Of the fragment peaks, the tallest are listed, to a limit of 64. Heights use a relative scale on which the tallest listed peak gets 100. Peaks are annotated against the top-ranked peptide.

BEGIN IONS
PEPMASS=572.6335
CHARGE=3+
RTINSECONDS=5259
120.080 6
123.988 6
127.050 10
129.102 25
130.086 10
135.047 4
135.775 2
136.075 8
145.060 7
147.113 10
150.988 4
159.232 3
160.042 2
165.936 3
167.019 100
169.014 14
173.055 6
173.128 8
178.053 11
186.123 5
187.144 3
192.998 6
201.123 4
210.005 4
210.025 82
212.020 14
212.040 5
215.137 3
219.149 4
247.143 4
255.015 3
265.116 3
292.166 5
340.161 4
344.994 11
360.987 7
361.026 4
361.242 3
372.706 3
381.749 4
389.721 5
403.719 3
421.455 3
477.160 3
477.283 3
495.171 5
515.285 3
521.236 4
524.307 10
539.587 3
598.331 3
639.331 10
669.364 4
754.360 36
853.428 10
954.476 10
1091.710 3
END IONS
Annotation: 147.11 -> y(1) +K, 361.24 -> y(3) +TI, 524.31 -> y(4) +Y, 639.33 -> y(5) +D, 754.36 -> y(6) +N(deam), 853.43 -> y(7) +V, 954.48 -> y(8) +T, 598.33 -> y(10) 2+ +KI, 515.29 -> y(13) 3+ +GKY, 173.06 -> b(2) +GD, 521.24 -> b(5) +GKY, 129.10 -> y(1)-H2O, 130.09 -> y(1)-NH3, 340.16 -> b(4)-H2O, 372.71 -> b(7)-H2O 2+, 145.06 -> a(2), 477.28 -> GKYK internal, 495.17 -> N(deam)DYT internal, 136.08 -> imm(Y)
Call: GDGKYKITVN(deam)DYTIK [99%]
Elemental formula: C77H122N18O26
Precursor mass error: +0.5 ppm
Explained intensity: 32%
Bond coverage: 9 of 14
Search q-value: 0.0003

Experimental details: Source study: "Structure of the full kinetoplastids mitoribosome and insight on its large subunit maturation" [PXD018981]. Species listed for the study: Leishmania tarentolae and Trypanosoma cruzi cruzi. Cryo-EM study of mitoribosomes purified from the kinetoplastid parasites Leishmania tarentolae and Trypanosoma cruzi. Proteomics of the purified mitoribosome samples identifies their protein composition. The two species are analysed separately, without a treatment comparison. Protein cleavage by trypsin. Source instrument: Q Exactive.